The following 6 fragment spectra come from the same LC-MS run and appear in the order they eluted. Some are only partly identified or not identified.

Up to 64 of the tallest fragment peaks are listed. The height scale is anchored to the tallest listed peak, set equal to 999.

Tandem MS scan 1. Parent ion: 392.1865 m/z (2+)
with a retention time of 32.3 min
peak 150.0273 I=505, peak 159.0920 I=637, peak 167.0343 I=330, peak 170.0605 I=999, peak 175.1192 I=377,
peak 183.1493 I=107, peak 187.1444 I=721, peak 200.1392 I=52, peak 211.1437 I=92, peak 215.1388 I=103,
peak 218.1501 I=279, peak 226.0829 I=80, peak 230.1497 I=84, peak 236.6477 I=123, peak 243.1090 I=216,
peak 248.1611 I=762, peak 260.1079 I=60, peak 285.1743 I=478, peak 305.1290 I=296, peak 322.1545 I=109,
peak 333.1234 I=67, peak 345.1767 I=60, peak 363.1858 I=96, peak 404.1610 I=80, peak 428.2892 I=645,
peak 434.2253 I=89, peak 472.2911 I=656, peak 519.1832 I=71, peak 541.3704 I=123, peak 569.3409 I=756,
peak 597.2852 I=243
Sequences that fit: no reliable match

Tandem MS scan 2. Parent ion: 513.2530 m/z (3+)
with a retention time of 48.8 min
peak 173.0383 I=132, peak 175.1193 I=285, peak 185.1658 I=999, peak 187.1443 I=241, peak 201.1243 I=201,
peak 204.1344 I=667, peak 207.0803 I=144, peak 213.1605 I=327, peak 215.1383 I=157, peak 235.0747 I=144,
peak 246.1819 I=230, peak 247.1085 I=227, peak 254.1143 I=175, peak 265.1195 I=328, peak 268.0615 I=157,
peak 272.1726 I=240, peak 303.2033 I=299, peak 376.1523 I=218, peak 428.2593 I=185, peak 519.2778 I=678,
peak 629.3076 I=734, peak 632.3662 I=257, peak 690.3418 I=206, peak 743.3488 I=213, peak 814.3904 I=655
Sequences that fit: none found

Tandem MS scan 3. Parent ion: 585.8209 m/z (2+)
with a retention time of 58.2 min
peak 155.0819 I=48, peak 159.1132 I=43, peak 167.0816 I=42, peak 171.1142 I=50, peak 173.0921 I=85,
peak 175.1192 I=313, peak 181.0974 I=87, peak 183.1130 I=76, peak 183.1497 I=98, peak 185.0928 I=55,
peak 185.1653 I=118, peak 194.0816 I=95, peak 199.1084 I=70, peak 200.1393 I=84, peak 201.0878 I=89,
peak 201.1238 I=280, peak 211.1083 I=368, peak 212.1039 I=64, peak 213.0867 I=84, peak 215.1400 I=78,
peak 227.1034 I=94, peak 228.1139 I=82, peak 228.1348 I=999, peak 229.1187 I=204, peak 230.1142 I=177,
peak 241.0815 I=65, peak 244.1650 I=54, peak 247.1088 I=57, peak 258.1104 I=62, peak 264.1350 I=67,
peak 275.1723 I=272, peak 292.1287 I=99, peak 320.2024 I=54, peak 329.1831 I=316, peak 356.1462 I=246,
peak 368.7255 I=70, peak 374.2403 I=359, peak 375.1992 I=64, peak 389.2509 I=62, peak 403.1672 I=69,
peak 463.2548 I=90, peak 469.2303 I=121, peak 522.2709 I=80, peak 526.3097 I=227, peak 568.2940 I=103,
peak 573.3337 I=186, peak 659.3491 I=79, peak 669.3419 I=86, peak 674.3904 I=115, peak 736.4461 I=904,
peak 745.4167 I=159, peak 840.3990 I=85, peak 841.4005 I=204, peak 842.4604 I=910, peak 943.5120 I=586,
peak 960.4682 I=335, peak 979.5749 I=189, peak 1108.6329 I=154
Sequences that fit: {"VQTPEELVGAK": 0.90}
Elemental formula: C51H87N13O18; Share of listed intensity explained: 52%; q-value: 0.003
Assigned peaks: {"b2": 228.1348, "y8": 842.4604, "y9": 943.5120, "b2-NH3": 211.1083, "y4": 374.2403, "b3": 329.1831, "y2-NH3": 201.1238, "y3": 275.1723, "int PEE": 356.1462, "int QT": 230.1142, "y7": 745.4167, "int PEEL": 469.2303, "int PE": 227.1034, "y9-H2O++": 463.2548, "int TP-H2O": 181.0974, "a2": 200.1393, "int TP": 199.1084, "int QT-H2O": 212.1039, "y5++": 244.1650, "int TP-CO": 171.1142}
Probably mixed in: AEQGNFFAER [z=2] - y1 175.1192, b2 201.0878, y3 375.1992, y4 522.2709, y5 669.3419, y7 840.3990

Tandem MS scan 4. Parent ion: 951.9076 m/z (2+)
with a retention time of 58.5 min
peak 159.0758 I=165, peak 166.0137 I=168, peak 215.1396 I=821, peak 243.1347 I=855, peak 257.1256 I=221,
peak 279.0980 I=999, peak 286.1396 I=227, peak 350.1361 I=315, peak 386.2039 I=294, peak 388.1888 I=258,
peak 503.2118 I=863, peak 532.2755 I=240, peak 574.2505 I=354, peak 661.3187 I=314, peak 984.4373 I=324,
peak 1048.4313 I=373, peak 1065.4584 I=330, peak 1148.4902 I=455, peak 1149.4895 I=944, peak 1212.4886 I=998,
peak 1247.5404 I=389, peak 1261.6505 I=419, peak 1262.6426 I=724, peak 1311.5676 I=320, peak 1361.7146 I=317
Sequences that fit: {"ELYDAVM[Oxidation]QEM[Oxidation]EQEQK": 0.90}
Elemental formula: C78H123N19O32S2; Share of listed intensity explained: 69%; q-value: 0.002
Assigned peaks: {"int YD": 279.0980, "y9": 1212.4886, "b4-H2O": 503.2118, "b2": 243.1347, "a2": 215.1396, "y9-CH4SO": 1148.4902, "y8-NH3": 1048.4313, "b5-H2O": 574.2505, "y8": 1065.4584, "y10": 1311.5676, "int YDA": 350.1361, "y5": 661.3187, "y3-H2O": 386.2039, "b3-H2O": 388.1888, "y4": 532.2755, "int DAV": 286.1396}

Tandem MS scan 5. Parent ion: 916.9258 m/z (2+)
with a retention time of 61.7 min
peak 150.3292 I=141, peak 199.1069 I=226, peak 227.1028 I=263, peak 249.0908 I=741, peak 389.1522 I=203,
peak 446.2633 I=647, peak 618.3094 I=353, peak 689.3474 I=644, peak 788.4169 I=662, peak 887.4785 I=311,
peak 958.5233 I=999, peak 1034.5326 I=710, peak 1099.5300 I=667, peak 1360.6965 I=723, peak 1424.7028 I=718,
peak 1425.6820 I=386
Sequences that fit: {"AGSSGDEDGVAVVAGDGLEK": 0.90}
Elemental formula: C74H121N21O33; Share of listed intensity explained: 43%; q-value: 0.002
Assigned peaks: {"y10": 958.5233, "y8": 788.4169, "y4": 446.2633, "y7": 689.3474, "y6": 618.3094, "y9": 887.4785}

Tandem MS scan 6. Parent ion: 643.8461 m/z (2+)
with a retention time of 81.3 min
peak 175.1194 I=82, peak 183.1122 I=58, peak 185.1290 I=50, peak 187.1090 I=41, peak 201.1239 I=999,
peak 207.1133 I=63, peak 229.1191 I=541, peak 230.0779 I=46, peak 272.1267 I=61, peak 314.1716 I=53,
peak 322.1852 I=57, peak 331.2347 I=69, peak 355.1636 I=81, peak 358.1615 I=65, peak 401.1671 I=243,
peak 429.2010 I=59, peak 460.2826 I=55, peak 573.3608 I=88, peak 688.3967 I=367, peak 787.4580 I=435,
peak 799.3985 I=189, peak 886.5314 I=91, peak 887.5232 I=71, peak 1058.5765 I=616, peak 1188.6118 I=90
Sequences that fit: no reliable match

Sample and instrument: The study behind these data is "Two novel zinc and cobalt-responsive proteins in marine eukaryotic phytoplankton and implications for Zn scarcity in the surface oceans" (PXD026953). Log-phase biomass pooled from duplicate cultures; SDS/HEPES lysis, DTT/iodoacetamide, magnetic bead (SP3-like) cleanup, overnight trypsin digestion; reverse-phase LC-MS/MS on a Q Exactive, technical triplicate injections, spectral counting. Conditions of this sample: organism: Thalassiosira pseudonana; strain: CCMP1335; material: whole cells; treatment: cobalt added (no zinc); time: log phase; medium: EDTA-buffered trace metal seawater medium. Proteins were subjected to digestion with trypsin. The peptides were measured on Q Exactive.